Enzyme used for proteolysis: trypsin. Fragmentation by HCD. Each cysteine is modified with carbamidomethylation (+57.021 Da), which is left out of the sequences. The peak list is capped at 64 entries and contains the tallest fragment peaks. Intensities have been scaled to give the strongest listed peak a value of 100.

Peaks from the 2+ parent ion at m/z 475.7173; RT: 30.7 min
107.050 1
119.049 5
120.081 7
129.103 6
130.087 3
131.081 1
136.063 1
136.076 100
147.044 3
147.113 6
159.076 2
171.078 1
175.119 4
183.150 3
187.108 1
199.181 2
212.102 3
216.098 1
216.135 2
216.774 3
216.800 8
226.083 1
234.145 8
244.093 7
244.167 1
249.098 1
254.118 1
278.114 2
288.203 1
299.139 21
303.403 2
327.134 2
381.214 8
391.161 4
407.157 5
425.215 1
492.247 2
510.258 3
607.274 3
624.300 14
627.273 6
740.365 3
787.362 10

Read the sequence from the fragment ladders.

The neutral mass of the precursor (m/z 475.7173, 2+) is 949.420 Da.

y ladder as read from the C-terminus, with water plus a proton (19.018) as the base:
y1 147.113: +128.095 = K
y2 234.145: +87.032 = S
y3 381.214: +147.069 = F
y4 510.258: +129.044 = E
y5 624.300: +114.042 = N
y6 787.362: +163.062 = Y
From: last y ion; to: whole peptide (MH+); difference: 163.07 = Y

The match is YYNEFSK (calculated mass 949.418 Da).

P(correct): 0.99
Peak assignments: 120.081 imm F; 129.103 y1-18; 130.087 y1-17; 136.076 imm Y; 147.113 y1; 216.098 int(NE-28); 216.135 y2-18; 226.083 int(NE-18); 234.145 y2; 244.093 int(NE); 278.114 int(YN); 299.139 a2; 327.134 b2; 381.214 y3; 391.161 int(NEF); 407.157 int(YNE); 492.247 y4-18; 510.258 y4; 607.274 y5-17; 624.300 y5; 787.362 y6